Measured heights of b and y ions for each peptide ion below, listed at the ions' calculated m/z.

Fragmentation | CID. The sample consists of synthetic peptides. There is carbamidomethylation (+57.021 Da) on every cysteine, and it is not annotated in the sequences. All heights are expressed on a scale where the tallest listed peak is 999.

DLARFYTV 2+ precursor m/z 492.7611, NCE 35
219.134	470	y2
229.118	200	b2
300.155	80	b3
343.187	10	y5^2+
378.706	40	y6^2+
382.197	80	y3
383.698	40	b6^2+
434.222	999	b7^2+
435.248	250	y7^2+
456.257	160	b4
529.266	130	y4
603.325	110	b5
685.367	110	y5
756.404	480	y6
766.388	709	b6
867.436	719	b7
869.488	30	y7

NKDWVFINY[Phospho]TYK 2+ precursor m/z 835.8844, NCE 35
243.145	30	b2
310.176	30	y2
358.172	130	b3
395.698	10	b6^2+
411.224	50	y3
441.194	20	y6^2+
452.240	20	b7^2+
509.261	30	b8^2+
544.251	100	b4
564.262	20	y8^2+
643.320	370	b5
654.253	130	y4
657.302	20	y9^2+
681.300	20	b10^2+
714.815	30	y10^2+
762.832	70	b11^2+
768.296	350	y5
778.863	240	y11^2+
790.388	190	b6
881.380	230	y6
903.472	170	b7
1017.515	90	b8
1028.449	999	y7
1127.517	350	y8
1260.545	30	b9
1313.597	509	y9
1361.593	20	b10
1428.624	360	y10
1524.656	60	b11

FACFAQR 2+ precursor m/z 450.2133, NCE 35
175.119	130	y1
219.113	320	b2
303.178	130	y2
341.160	579	y5^2+
374.215	220	y3
376.679	30	y6^2+
379.143	360	b3
521.283	490	y4
526.212	60	b4
597.249	60	b5
681.314	999	y5
725.308	80	b6
752.351	150	y6

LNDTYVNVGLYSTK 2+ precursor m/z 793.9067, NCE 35
228.134	30	b2
248.160	20	y2
335.193	160	y3
343.161	110	b3
384.219	20	y7^2+
441.240	30	y8^2+
444.209	170	b4
498.256	290	y4
572.306	150	y10^2+
607.272	280	b5
611.340	110	y5
622.830	20	y11^2+
668.361	969	y6
680.343	30	y12^2+
706.341	240	b6
737.365	70	y13^2+
767.430	300	y7
820.384	90	b7
881.473	879	y8
919.452	310	b8
976.473	30	b9
980.541	999	y9
1089.557	140	b10
1143.604	470	y10
1244.652	240	y11
1252.621	150	b11
1339.653	20	b12
1359.679	270	y12
1440.701	60	b13

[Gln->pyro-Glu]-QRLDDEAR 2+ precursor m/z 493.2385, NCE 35
175.119	90	y1
245.616	20	y4^2+
246.156	879	y2
268.140	180	b2
359.672	10	y6^2+
375.199	719	y3
381.224	30	b3
496.251	360	b4
605.253	190	y5
611.278	999	b5
718.337	260	y6
740.321	819	b6
811.358	150	b7

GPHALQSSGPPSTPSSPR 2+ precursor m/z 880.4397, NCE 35
272.172	20	y2
292.140	20	b3
359.204	40	y3
363.178	70	b4
418.206	20	b9^2+
446.236	10	y4
476.262	80	b5
491.751	30	y10^2+
515.259	10	b11^2+
535.267	10	y11^2+
543.289	370	y5
604.320	150	b6
644.336	110	y6
691.352	100	b7
699.355	20	y14^2+
701.341	40	b15^2+
731.368	40	y7
734.873	60	y15^2+
744.857	10	b16^2+
778.384	170	b8
793.384	30	b17^2+
803.403	999	y16^2+
828.421	60	y8
835.406	370	b9
851.929	60	y17^2+
925.474	400	y9
932.458	30	b10
982.495	250	y10
1029.511	20	b11
1069.527	170	y11
1116.543	70	b12
1156.559	290	y12
1217.591	230	b13
1284.618	190	y13
1397.702	110	y14
1401.676	30	b15
1468.739	80	y15
1488.708	30	b16

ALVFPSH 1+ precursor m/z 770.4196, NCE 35
243.109	50	y2
284.197	50	b3
340.162	999	y3
431.265	50	b4
487.230	440	y4
528.318	40	b5
586.298	170	y5
615.350	90	b6
699.382	20	y6

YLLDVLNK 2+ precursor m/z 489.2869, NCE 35
147.113	20	y1
261.156	999	y2
277.155	260	b2
351.213	20	y6^2+
374.240	50	y3
390.239	70	b3
407.755	509	y7^2+
473.308	120	y4
505.266	30	b4
588.335	150	y5
604.334	70	b5
701.419	739	y6
717.418	60	b6
814.503	30	y7
831.461	50	b7

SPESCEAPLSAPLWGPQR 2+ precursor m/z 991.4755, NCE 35
314.135	20	b3
400.230	40	y3
401.167	30	b4
457.252	310	y4
561.197	20	b5
643.331	160	y5
690.240	100	b6
756.415	20	y6
761.277	330	b7
834.912	50	y15^2+
853.468	829	y7
858.330	40	b8
899.433	40	y16^2+
924.505	300	y8
947.959	30	y17^2+
971.414	160	b9
1011.537	280	y9
1058.446	100	b10
1124.621	20	y10
1129.483	370	b11
1221.674	999	y11
1292.711	180	y12
1339.620	60	b13
1421.754	60	y13
1525.699	150	b14
1582.721	80	b15
1668.816	20	y15
1807.832	10	b17

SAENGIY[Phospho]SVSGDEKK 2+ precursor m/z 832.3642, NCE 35
275.208	100	y2
288.119	20	b3
381.703	40	y7^2+
402.162	50	b4
404.250	140	y3
425.219	160	y8^2+
459.183	60	b5
519.277	200	y4
546.734	30	y9^2+
572.267	80	b6
576.299	390	y5
603.276	30	y10^2+
631.787	539	y11^2+
663.331	729	y6
688.808	799	y12^2+
753.330	130	y13^2+
759.311	130	b14^2+
762.399	210	y7
788.848	440	y14^2+
815.297	779	b7
849.431	579	y8
902.329	80	b8
1001.398	90	b9
1088.430	80	b10
1092.461	999	y9
1145.451	10	b11
1205.545	210	y10
1260.478	50	b12
1262.566	370	y11
1376.609	100	y12
1389.521	60	b13
1517.616	50	b14

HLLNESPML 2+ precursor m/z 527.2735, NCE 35
251.150	20	b2
263.142	40	y2
360.195	899	y3
364.234	30	b3
396.206	559	b7^2+
447.227	340	y4
461.726	529	b8^2+
478.277	40	b4
576.270	20	y5
607.320	250	b5
690.313	30	y6
694.352	999	b6
791.405	40	b7
922.445	440	b8